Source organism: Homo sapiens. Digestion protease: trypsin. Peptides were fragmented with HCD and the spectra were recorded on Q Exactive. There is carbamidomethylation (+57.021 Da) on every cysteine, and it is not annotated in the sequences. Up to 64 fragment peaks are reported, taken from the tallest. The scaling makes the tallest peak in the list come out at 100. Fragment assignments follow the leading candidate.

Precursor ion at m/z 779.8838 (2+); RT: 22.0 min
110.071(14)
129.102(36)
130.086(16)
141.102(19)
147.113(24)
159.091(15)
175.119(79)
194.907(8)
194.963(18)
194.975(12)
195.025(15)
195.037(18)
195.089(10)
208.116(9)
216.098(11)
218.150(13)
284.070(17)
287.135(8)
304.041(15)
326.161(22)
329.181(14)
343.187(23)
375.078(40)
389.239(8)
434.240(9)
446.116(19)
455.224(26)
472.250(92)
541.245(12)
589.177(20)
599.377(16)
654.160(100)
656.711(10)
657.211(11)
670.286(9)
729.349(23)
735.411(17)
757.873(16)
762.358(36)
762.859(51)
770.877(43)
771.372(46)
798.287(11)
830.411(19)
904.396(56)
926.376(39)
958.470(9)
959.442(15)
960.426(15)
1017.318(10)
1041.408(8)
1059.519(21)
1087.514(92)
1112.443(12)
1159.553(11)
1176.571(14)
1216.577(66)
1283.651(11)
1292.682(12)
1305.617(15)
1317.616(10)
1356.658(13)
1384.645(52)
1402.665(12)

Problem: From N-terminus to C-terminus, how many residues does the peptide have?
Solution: 13 residues in total.

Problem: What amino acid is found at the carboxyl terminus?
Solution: R (arginine).

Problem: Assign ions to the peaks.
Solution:
mz,ion
175.119,y1
472.250,y4
729.349,y6
959.442,y8
1159.553,y10
1216.577,y11
343.187,b2
830.411,b7
958.470,b8
1087.514,b9
1384.645,b12
287.135,y2-NH3
455.224,y4-NH3
326.161,b2-NH3
1059.519,a9
1356.658,a12
770.877,precursor-H2O(2+)
771.372,precursor-NH3(2+)
159.091,immonium W

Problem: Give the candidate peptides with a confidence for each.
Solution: WRGSLTEQEPAER 99%